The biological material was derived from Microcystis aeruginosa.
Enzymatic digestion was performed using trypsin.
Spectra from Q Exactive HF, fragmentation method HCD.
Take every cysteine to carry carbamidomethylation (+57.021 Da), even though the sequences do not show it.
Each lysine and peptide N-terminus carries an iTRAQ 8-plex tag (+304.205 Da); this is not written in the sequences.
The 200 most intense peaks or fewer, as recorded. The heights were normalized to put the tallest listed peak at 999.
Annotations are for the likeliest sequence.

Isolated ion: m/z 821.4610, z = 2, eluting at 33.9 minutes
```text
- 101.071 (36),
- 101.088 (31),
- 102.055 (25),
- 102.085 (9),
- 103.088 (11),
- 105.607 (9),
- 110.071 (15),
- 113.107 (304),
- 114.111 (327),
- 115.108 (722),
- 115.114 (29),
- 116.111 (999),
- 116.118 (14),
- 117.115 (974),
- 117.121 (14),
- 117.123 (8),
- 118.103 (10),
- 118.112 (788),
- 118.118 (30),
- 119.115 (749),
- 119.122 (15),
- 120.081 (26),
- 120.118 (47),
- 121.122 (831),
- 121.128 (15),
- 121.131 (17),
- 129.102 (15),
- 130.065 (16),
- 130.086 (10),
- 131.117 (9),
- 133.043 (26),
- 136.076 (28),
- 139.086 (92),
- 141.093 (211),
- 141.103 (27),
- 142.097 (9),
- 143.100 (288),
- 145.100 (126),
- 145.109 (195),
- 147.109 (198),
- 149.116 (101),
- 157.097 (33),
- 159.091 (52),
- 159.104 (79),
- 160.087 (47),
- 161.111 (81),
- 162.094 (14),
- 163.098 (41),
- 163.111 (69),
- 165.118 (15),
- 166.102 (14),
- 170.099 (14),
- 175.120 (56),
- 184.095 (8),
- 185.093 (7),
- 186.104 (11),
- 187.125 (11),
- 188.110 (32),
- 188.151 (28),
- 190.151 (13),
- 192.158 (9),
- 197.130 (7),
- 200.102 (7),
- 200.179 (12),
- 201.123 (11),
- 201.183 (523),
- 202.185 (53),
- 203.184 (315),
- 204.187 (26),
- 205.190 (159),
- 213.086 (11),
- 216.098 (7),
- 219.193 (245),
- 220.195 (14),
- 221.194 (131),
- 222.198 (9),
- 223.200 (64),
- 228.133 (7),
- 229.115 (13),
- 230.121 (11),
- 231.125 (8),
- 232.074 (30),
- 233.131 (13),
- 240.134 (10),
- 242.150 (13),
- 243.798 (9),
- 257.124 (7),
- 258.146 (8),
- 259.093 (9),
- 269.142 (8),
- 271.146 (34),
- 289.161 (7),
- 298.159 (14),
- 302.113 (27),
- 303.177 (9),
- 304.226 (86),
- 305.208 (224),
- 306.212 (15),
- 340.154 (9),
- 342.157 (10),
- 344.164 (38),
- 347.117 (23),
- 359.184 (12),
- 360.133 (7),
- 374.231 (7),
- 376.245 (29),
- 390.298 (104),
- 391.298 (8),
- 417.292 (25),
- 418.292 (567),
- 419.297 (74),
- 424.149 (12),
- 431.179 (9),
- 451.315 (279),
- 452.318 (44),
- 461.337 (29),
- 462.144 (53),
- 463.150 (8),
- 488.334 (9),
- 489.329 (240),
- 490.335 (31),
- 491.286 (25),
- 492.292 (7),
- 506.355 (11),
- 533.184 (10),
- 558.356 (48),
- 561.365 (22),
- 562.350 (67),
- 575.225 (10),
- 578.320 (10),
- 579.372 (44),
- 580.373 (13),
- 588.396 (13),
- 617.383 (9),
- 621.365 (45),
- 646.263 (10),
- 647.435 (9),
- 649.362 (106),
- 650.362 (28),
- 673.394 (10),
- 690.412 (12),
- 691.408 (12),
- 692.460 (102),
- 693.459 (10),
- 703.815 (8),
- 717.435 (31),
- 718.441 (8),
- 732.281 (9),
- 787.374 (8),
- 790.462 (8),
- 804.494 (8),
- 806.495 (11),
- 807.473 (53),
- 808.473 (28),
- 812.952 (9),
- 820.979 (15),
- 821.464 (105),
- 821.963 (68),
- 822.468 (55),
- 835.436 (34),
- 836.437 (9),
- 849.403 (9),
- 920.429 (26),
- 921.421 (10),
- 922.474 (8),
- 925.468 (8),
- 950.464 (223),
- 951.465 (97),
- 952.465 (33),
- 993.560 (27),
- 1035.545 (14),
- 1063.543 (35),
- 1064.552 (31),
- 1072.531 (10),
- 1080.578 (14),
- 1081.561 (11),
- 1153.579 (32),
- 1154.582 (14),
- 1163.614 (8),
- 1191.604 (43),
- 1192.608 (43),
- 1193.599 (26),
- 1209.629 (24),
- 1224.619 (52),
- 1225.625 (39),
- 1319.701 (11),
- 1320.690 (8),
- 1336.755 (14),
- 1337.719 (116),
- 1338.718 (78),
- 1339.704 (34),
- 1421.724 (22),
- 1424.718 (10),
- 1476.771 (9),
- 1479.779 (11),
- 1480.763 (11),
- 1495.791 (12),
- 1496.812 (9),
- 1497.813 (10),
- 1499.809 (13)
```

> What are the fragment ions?
116.11 = tag reporter, 117.12 = tag reporter, 121.12 = tag reporter, 118.11 = tag reporter, 119.12 = tag reporter, 115.11 = tag reporter, 418.29 = b1+, 114.11 = tag reporter, 113.11 = tag reporter, 451.32 = y1+, 489.33 = b2+, 305.21 = whole tag, 950.46 = b5+, 649.36 = b3+, 821.46 = p++, 390.30 = a1+, 692.46 = y3+, 951.47 = b5+ isotope, 419.30 = b1+ isotope, 821.96 = p++ isotope, 562.35 = y2-NH3+, 822.47 = p++ 2nd isotope, 462.14 = internal-CWD, 807.47 = y4+, 159.09 = imm W, 1224.62 = y7+, 120.12 = tag reporter, 621.37 = a3+, 452.32 = y1+ isotope, 579.37 = y2+, 1191.60 = b7+, 1192.61 = b7+ isotope, 1225.63 = y7+ isotope, 101.07 = imm Q, 1063.54 = b6+, 835.44 = b4+, 952.47 = b5+ 2nd isotope, 1153.58 = y6+, 490.34 = b2+ isotope, 1064.55 = b6+ isotope, 118.12 = tag reporter, 115.11 = tag reporter, 461.34 = a2+, 808.47 = y4+ isotope, 650.36 = b3+ isotope, 993.56 = y5+, 133.04 = imm C(cam), 561.37 = y2-H2O+, 119.12 = tag reporter, 306.21 = whole tag isotope, 1154.58 = y6+ isotope, 117.12 = tag reporter, 116.12 = tag reporter, 1035.55 = a6+, 580.37 = y2+ isotope, 118.10 = tag reporter, 575.23 = internal-CWDL, 693.46 = y3+ isotope, 812.95 = p-NH3++, 836.44 = b4+ isotope, 463.15 = internal-CWD isotope, 1163.61 = a7+, 790.46 = y4-NH3+, 391.30 = a1+ isotope, 922.47 = a5+

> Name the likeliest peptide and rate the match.
LACWDLQK
Certainty: 0.99

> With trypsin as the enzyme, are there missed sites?
No.

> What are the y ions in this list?
y1, y2, y3, y4, y5, y6 and y7.